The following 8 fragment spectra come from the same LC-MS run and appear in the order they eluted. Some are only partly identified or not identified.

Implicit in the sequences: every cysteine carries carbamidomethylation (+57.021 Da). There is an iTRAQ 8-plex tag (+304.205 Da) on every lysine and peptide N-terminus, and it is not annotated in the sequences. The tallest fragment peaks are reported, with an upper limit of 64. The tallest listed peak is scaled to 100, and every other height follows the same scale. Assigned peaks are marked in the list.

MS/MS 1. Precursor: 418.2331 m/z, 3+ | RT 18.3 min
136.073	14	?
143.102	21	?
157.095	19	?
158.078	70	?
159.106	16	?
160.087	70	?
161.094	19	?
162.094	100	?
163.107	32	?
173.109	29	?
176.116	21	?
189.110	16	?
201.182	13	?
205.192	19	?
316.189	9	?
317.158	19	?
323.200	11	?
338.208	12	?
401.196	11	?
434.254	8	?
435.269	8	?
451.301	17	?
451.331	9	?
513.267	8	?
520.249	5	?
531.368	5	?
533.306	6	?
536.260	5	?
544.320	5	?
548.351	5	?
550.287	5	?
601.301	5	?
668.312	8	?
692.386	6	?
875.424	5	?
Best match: not identified

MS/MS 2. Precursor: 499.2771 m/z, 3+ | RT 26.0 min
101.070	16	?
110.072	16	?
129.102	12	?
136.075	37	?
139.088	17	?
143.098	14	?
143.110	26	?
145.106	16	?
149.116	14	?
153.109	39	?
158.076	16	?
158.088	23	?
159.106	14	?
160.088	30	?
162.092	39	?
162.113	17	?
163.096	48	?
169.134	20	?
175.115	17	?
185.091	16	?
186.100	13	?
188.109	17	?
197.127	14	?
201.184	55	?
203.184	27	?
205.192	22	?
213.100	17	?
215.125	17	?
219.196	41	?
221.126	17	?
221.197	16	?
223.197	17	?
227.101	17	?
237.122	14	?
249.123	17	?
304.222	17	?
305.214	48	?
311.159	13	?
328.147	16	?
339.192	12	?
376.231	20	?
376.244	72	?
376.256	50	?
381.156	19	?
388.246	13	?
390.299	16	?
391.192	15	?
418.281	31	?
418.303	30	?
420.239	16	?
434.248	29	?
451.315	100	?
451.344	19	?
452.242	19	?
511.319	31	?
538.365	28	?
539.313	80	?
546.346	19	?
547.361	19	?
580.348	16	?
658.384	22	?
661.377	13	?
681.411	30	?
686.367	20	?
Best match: none found

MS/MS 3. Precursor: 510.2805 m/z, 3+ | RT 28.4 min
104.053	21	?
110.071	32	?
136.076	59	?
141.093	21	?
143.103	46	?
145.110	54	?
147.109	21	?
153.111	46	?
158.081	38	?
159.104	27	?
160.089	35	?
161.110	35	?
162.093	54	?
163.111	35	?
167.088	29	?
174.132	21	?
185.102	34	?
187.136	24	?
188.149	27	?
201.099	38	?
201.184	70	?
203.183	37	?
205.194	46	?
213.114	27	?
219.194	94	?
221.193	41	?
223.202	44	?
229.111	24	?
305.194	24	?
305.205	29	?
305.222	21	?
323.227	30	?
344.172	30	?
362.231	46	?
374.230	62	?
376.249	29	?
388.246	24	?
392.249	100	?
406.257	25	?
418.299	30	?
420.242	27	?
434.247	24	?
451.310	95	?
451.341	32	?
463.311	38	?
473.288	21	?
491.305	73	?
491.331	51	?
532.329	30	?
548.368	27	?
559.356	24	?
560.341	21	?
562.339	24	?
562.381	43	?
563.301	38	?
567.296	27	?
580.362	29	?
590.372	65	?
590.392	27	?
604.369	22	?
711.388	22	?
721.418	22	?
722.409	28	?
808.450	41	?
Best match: none found

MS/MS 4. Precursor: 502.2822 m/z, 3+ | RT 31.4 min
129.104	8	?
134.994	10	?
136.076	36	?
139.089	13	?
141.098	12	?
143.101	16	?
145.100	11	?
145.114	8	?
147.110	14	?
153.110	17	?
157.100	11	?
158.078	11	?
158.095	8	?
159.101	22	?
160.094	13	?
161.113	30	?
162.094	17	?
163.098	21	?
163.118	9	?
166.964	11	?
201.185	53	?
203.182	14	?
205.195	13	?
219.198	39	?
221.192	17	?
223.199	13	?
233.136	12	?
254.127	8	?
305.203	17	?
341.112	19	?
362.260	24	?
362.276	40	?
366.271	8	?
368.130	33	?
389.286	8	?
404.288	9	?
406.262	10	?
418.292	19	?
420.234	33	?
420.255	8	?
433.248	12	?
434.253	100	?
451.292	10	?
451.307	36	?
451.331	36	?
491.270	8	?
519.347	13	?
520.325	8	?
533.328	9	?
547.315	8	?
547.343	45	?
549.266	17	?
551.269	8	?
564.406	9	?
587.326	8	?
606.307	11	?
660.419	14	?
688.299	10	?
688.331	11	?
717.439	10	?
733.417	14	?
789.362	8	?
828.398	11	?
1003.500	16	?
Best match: unidentified

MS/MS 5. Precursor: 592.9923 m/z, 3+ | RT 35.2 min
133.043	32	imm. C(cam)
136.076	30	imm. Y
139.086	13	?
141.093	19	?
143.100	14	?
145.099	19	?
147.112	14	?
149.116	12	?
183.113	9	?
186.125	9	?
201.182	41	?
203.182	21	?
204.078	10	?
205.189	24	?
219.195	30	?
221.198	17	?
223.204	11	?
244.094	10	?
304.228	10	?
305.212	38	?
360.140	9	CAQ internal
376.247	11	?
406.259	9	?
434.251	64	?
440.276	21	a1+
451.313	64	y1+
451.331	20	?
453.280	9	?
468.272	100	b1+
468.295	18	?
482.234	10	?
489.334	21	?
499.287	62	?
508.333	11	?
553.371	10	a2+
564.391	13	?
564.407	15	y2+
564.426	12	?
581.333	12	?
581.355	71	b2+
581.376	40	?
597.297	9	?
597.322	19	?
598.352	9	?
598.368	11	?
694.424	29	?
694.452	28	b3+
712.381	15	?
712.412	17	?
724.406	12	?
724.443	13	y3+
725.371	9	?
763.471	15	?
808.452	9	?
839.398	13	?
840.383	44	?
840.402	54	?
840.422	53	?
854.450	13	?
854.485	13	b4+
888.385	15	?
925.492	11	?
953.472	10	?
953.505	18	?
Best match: YLLCAQCLK
Confidence in the match: fair

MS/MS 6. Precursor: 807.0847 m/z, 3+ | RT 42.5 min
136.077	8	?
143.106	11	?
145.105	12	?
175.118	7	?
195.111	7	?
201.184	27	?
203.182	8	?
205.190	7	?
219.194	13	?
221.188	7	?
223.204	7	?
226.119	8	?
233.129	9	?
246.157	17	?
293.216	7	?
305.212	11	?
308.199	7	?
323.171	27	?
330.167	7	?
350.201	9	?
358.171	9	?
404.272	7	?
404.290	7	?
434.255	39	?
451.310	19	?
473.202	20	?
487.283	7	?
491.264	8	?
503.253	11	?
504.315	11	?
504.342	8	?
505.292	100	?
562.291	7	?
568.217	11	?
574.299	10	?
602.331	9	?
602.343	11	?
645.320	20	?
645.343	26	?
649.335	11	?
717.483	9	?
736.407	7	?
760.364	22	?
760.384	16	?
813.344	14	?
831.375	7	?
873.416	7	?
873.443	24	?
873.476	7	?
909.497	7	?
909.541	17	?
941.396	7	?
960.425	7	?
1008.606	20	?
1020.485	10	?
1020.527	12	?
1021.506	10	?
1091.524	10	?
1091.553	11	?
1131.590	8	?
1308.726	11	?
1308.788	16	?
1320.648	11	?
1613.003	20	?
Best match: no peptide assigned

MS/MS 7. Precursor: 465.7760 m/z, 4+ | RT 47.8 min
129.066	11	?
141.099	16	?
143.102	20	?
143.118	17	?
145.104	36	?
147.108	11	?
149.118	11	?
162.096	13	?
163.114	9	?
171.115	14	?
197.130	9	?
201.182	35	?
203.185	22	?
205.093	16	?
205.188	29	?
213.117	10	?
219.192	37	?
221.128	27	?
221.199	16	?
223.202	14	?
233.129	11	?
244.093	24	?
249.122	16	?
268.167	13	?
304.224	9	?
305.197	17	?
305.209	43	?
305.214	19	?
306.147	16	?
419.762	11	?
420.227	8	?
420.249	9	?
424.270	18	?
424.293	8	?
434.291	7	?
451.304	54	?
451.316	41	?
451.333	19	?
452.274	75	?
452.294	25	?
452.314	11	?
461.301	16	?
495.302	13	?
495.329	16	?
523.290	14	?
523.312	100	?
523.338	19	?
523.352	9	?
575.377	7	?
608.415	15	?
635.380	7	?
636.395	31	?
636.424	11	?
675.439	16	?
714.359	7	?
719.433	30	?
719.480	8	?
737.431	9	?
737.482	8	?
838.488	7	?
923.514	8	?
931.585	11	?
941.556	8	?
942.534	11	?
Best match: no confident match

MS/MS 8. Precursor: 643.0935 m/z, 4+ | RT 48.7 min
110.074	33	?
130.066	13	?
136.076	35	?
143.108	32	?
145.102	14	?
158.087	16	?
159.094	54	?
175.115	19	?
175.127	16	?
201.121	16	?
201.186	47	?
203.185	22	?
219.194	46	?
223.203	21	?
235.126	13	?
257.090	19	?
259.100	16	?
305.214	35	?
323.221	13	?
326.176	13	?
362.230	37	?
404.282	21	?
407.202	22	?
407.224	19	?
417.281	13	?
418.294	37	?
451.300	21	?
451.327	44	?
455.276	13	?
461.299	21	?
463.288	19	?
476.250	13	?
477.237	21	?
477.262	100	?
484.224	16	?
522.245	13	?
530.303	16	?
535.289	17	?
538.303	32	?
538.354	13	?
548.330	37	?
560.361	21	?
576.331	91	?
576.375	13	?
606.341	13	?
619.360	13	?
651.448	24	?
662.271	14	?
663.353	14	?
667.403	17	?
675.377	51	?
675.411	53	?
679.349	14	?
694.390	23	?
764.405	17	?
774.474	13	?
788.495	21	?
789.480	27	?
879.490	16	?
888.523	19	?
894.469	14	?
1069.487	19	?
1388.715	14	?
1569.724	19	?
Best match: none found

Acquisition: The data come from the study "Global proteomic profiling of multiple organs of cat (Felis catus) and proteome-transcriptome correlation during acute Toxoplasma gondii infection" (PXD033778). The sample originates from Felis catus. Sample conditions: time: 7 days post-infection. For digestion, trypsin was used. Instrument | TripleTOF 5600.